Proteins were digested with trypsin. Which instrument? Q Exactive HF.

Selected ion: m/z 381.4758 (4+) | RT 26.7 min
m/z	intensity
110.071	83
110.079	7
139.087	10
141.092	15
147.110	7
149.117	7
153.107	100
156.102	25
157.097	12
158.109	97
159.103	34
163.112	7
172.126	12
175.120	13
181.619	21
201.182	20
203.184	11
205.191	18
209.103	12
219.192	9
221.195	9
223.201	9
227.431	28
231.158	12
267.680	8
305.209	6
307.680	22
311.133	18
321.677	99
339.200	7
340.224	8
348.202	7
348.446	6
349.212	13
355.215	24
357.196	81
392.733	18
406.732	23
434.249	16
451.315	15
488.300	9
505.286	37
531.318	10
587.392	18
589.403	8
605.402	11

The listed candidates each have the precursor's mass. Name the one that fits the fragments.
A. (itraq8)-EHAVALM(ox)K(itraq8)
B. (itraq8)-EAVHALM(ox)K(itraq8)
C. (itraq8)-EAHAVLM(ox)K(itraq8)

Chosen: C ((itraq8)-EAHAVLM(ox)K(itraq8)). Matches (b and y ions) = 4 for A, 4 for B and 6 for C.

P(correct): 0.98
Identified fragments: 451.32 = y1 | 434.25 = b1 | 505.29 = b2 | 321.68 = b3^2 | 357.20 = b4^2 | 406.73 = b5^2 | 110.07 = imm. H | 305.21 = whole tag